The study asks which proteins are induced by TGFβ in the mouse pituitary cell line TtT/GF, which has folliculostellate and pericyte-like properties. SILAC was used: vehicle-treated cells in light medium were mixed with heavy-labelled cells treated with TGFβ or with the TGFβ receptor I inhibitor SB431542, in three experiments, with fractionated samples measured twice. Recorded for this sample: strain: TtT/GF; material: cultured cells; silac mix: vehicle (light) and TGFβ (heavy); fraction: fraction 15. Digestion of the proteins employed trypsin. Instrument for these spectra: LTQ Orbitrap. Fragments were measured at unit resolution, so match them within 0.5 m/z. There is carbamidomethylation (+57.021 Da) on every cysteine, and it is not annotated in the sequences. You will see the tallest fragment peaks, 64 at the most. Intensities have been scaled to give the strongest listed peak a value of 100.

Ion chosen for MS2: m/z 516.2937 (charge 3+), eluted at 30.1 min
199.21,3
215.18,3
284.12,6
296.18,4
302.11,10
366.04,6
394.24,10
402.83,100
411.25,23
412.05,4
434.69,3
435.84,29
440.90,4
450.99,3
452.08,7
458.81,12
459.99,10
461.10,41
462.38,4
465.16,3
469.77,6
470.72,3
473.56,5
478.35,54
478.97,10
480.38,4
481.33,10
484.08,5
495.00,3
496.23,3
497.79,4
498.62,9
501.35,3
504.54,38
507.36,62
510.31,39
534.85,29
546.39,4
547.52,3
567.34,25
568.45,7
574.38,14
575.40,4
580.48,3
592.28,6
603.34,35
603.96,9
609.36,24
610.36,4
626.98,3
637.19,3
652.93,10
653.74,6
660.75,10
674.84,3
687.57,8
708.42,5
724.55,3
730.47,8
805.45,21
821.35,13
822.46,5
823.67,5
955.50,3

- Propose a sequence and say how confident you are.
  ELVHIK[Label:13C(6)]PDQSNVR[Label:13C(6)] [99%]

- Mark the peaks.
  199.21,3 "?"
215.18,3 "a2"
284.12,6 "?"
296.18,4 "?"
302.11,10 "?"
366.04,6 "?"
394.24,10 "y3"
402.83,100 "y10^3"
411.25,23 "y7^2"
412.05,4 "?"
434.69,3 "?"
435.84,29 "y11^3"
440.90,4 "?"
450.99,3 "?"
452.08,7 "?"
458.81,12 "?"
459.99,10 "?"
461.10,41 "b8-H2O^2 or b4-H2O"
462.38,4 "?"
465.16,3 "?"
469.77,6 "?"
470.72,3 "?"
473.56,5 "?"
478.35,54 "y8^2"
478.97,10 "?"
480.38,4 "?"
481.33,10 "y4"
484.08,5 "?"
495.00,3 "?"
496.23,3 "?"
497.79,4 "?"
498.62,9 "?"
501.35,3 "?"
504.54,38 "?"
507.36,62 "?"
510.31,39 "precursor-H2O^3"
534.85,29 "y9^2"
546.39,4 "?"
547.52,3 "?"
567.34,25 "?"
568.45,7 "?"
574.38,14 "b5-H2O"
575.40,4 "b5-H2O iso1"
580.48,3 "?"
592.28,6 "?"
603.34,35 "y10^2"
603.96,9 "?"
609.36,24 "y5"
610.36,4 "y5 iso1"
626.98,3 "?"
637.19,3 "?"
652.93,10 "y11^2"
653.74,6 "?"
660.75,10 "?"
674.84,3 "?"
687.57,8 "?"
708.42,5 "?"
724.55,3 "y6"
730.47,8 "?"
805.45,21 "b7-H2O"
821.35,13 "y7"
822.46,5 "y7 iso1"
823.67,5 "b7"
955.50,3 "y8"

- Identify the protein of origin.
  Solute carrier family 12 member 4 (Slc12a4, Q9JIS8), residues 1005 to 1017.

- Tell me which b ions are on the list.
  b7.